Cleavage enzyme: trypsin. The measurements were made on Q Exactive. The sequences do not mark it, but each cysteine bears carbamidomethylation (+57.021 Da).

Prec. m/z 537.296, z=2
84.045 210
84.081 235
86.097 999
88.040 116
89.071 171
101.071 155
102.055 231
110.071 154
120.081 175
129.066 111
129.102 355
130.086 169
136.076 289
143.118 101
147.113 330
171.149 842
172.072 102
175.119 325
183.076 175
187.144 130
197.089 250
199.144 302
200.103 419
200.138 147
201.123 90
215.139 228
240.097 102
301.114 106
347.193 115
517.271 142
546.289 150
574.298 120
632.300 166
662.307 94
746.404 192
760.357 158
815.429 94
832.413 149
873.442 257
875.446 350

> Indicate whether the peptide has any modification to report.
None to report.

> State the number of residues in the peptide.
It has 10 residues.

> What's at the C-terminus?
Lysine, i.e. K.

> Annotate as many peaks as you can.
147.113 = y1 +K, 347.193 = y3 +AE, 546.289 = y5 +AQ, 746.404 = y7 +SL, 875.446 = y8 +E, 199.144 = b2 +VV, 129.102 = y1-18, 130.086 = y1-17, 171.149 = a2, 84.045 = Imm-E-18, 84.081 = Imm-K-17, 86.097 = Imm-L/I, 101.071 = Imm-Q, 102.055 = Imm-E

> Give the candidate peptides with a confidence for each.
VVESLAQAEK 0.99
Probably mixed in: AQLQDLNDR [z=2] - 175.119 = y1, 200.103 = b2, 517.271 = y4, 632.300 = y5, 760.357 = y6, 873.442 = y7